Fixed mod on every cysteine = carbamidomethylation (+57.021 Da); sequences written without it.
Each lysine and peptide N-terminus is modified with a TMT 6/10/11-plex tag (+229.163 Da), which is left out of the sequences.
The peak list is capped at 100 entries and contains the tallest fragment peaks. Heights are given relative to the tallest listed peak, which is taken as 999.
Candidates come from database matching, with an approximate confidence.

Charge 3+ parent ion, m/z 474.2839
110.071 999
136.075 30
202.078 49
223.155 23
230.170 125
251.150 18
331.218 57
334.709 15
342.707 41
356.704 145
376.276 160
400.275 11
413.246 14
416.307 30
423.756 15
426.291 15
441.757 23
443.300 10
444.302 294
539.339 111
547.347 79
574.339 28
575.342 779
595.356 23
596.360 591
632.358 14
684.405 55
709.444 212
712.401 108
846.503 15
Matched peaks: y1 at 376.276 | y2 at 539.339 | y3 at 596.360 | y4 at 709.444 | y5 at 846.503 | y5++ at 423.756 | b1 at 331.218 | b2 at 444.302 | b3 at 575.342 | b4 at 712.401 | b4++ at 356.704 | b5++ at 413.246 | b6++ at 441.757 | b2-H2O at 426.291 | a2 at 416.307 | a3 at 547.347 | a4 at 684.405 | internal HL-CO at 223.155 | internal HL at 251.150 | immonium H at 110.071 | immonium Y at 136.075 | whole tag at 230.170
ID: TLMHLGYK, probability 99%
Chemical formula: C60[13C]8H111N13[15N]2O15S; Intensity explained: 95%; Neutral mass: 1419.830 Da; Order not fixed by the main ion series: none

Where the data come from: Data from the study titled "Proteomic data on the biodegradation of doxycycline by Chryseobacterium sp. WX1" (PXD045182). The specimen is from Chryseobacterium sp. P567. Sample details: strain: WX1; material: cells; time: 24 h; medium: doxycycline degradation medium. The digesting enzyme was trypsin. The spectra come from Orbitrap Exploris 480, and fragmentation was by HCD.